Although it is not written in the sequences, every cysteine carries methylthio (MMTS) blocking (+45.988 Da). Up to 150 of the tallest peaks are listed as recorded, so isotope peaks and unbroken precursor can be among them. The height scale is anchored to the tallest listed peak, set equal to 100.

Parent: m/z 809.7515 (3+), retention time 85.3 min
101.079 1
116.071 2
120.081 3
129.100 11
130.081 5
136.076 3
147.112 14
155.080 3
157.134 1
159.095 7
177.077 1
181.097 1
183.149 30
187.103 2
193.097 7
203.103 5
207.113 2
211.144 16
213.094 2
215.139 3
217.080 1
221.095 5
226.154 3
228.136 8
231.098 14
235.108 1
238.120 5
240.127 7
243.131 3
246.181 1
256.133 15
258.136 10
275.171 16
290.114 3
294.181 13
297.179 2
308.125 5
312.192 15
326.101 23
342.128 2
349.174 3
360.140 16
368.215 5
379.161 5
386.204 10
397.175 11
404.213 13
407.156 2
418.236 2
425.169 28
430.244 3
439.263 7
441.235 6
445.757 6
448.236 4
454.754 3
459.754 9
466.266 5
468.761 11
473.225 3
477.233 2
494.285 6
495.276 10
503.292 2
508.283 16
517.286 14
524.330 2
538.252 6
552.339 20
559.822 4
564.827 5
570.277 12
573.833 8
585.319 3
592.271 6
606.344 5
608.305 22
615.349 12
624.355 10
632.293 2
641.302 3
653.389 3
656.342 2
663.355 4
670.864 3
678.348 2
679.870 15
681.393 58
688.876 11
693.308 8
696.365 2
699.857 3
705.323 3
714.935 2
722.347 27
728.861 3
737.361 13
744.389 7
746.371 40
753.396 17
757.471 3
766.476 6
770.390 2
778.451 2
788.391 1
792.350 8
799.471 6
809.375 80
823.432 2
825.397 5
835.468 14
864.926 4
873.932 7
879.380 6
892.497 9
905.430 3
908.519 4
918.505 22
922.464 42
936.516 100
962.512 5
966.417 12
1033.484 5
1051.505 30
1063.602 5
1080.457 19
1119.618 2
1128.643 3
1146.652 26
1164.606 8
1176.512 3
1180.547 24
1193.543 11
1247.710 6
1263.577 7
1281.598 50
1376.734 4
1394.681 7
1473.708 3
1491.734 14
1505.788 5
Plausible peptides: {"KPAAAIEPGTPITEELSNGFEQK": "99%"}
Mods: none
Molecular formula: C107H171N27O37
Error: -0.1 ppm
Explained intensity: 64%
Bonds covered: 16 of 22
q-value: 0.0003
Neutral mass: 2426.233 Da
Annotated peaks: 936.516 = b10 | 681.393 = b7 | 1281.598 = y11 | 922.464 = y8 | 746.371 = y13 2+ | 1051.505 = y9 | 183.149 = PI-CO internal | 722.347 = y6 | 1146.652 = b12 | 1180.547 = y10 | 608.305 = y5 | 918.505 = b10-H2O | 753.396 = b15 2+ | 508.283 = b11-H2O 2+ | 275.171 = y2 | 360.140 = TEE internal | 211.144 = PI internal | 312.192 = TPI internal | 679.870 = b14-H2O 2+ | 517.286 = b11 2+ | 1491.734 = y13 | 147.112 = y1 | 231.098 = TE internal | 835.468 = b9 | 404.213 = y3 | 294.181 = TPI-H2O internal | 737.361 = y13-H2O 2+ | 615.349 = b13-H2O 2+ | 570.277 = PITEE internal | 468.761 = b10 2+ | 688.876 = b14 2+ | 624.355 = b13 2+ | 386.204 = y3-H2O | 459.754 = b10-H2O 2+ | 573.833 = b12 2+ | 792.350 = y7-NH3 | 744.389 = b15-H2O 2+ | 1394.681 = y12 | 1263.577 = y11-H2O | 873.932 = y16 2+ | 439.263 = b5 | 441.235 = PITE internal | 1247.710 = b13 | 203.103 = TE-CO internal | 466.266 = PGTPI internal | 1505.788 = b15 | 564.827 = b12-H2O 2+ | 864.926 = y16-H2O 2+ | 1376.734 = b14 | 908.519 = a10 | 226.154 = b2 | 155.080 = PG internal | 705.323 = y6-NH3 | 120.081 = imm(F) | 473.225 = ITEE internal | 215.139 = IT internal | 641.302 = y11 2+ | 905.430 = y8-NH3 | 1128.643 = b12-H2O | 632.293 = y11-H2O 2+ | 778.451 = b8 | 418.236 = b9 2+ | 342.128 = TEE-H2O internal

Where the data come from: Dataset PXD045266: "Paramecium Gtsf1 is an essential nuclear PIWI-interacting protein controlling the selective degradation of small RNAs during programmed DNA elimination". Species: Paramecium triaurelia. Recorded for this sample: strain: 51; material: whole cells; time: about 1.5 h before onset of autogamy; extract: anti-FLAG immunoprecipitation. Proteolysis was carried out with trypsin. The spectra were recorded on LTQ Orbitrap Elite.